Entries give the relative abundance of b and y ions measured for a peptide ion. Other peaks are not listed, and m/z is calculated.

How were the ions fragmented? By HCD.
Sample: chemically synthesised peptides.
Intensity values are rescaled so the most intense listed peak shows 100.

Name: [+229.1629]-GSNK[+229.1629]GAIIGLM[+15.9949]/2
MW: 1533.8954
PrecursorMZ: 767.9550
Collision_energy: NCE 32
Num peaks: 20
166.053 15 y1
279.137 3 y2
287.192 1 b1
336.159 3 y3
374.224 2 b2
449.243 3 y4
451.777 3 b5²⁺
487.295 31 b6²⁺
488.267 2 b3
543.837 75 b7²⁺
600.379 74 b8²⁺
628.890 100 b9²⁺
685.432 69 b10²⁺
845.525 2 b4
902.546 3 b5
973.583 11 b6
1086.667 16 b7
1199.751 7 b8
1256.773 5 b9
1369.857 3 b10

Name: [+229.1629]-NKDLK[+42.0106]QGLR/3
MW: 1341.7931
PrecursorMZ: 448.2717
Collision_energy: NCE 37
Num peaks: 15
175.119 55 y1
236.658 7 b2²⁺
288.203 8 y2
294.171 8 b3²⁺
322.198 5 y5²⁺
345.224 49 y3
472.308 50 b2
473.283 92 y4
528.306 5 b7²⁺
587.335 100 b3
643.389 89 y5
700.419 17 b4
756.473 18 y6
870.525 3 b5
871.500 14 y7

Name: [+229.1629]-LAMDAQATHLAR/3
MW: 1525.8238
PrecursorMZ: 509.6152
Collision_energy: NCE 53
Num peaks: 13
175.119 53 y1
246.156 22 y2
248.653 10 y4²⁺
343.254 79 b1
359.240 31 y3
414.291 100 b2
496.299 12 y4
545.332 24 b3
597.347 7 y5
660.359 77 b4
668.384 5 y6
731.396 5 b5
859.455 1 b6

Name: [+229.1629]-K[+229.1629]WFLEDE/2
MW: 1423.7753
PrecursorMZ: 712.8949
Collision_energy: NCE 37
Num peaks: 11
148.060 15 y1
263.087 20 y2
392.130 2 y3
505.214 4 y4
517.334 69 b4²⁺
581.855 64 b5²⁺
587.428 27 b1
639.368 100 b6²⁺
773.507 11 b2
920.576 11 b3
1033.660 4 b4

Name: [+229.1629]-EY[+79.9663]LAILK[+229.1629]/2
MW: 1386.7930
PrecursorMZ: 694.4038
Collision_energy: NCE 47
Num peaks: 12
359.213 100 b1
376.276 89 y1
489.360 60 y2
602.242 78 b2
602.444 22 y3
673.481 20 y4
715.327 66 b3
786.364 80 b4
786.565 6 y5
899.448 17 b5
1012.532 3 b6
1029.595 2 y6

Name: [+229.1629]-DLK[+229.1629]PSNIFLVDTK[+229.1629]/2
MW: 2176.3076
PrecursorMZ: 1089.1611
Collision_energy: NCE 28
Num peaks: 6
477.323 67 y2
592.350 17 y3
815.539 50 b3
917.066 100 y12²⁺
1362.783 33 y10
1700.999 17 b11

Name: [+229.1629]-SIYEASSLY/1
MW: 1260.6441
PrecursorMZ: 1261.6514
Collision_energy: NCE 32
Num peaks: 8
317.202 31 b1
430.286 47 b2
593.350 43 b3
722.392 100 b4
793.429 65 b5
880.461 51 b6
967.493 45 b7
1080.578 18 b8

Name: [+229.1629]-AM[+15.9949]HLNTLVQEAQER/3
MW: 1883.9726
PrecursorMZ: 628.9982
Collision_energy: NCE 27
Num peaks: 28
175.119 8 y1
293.154 35 b3²⁺
304.162 5 y2
349.696 32 b4²⁺
380.683 5 y6²⁺
406.718 67 b5²⁺
430.217 5 y7²⁺
432.220 7 y3
448.243 100 b2
457.242 87 b6²⁺
503.257 21 y4
513.784 44 b7²⁺
563.318 23 b8²⁺
585.302 28 b3
627.347 7 b9²⁺
632.300 21 y5
691.869 4 b10²⁺
698.386 5 b4
727.387 2 b11²⁺
760.358 40 y6
812.429 1 b5
859.427 36 y7
913.476 1 b6
972.511 10 y8
1026.560 2 b7
1073.559 8 y9
1125.629 2 b8
1187.601 11 y10